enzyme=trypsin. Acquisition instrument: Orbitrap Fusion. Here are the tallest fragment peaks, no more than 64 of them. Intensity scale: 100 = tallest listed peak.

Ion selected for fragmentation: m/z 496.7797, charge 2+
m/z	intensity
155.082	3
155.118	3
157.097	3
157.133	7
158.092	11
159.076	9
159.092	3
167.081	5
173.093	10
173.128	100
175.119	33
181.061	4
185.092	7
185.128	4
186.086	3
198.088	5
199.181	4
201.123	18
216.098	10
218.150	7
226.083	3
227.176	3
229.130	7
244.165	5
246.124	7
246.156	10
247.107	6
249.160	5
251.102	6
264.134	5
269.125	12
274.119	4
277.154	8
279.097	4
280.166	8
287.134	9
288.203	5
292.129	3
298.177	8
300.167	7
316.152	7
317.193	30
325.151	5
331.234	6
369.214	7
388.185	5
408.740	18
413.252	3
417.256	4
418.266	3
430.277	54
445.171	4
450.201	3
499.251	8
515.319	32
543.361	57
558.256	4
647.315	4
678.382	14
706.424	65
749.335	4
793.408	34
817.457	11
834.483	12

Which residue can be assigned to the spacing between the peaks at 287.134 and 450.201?
Here the gap is 163.067, a match for tyrosine (Y) with its residue mass of 163.063.

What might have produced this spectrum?
ASQYLLAAR [99%]

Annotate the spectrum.
157.133 = int. LA-CO | 158.092 = y_1-NH3 | 159.076 = b_2 | 175.119 = y_1 | 185.128 = int. LA | 198.088 = int. SQ-H2O | 199.181 = int. LL-CO | 216.098 = int. SQ | 227.176 = int. LL | 229.130 = y_2-NH3 | 246.156 = y_2 | 249.160 = int. YL-CO | 264.134 = int. QY-CO | 269.125 = b_3-H2O | 277.154 = int. YL | 287.134 = b_3 | 292.129 = int. QY | 300.167 = y_3-NH3 | 317.193 = y_3 | 413.252 = y_4-NH3 | 430.277 = y_4 | 450.201 = b_4 | 543.361 = y_5 | 706.424 = y_6 | 817.457 = y_7-NH3 | 834.483 = y_7

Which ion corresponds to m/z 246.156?
For m/z 246.156, the assignment is y_2: the last 2 residues (AR), charge 1+.

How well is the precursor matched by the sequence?
The calculated m/z comes out at 496.7798, for an error of -0.2 ppm.

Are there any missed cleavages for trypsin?
None present.

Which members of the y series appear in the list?
y1, y2, y3, y4, y5, y6 and y7.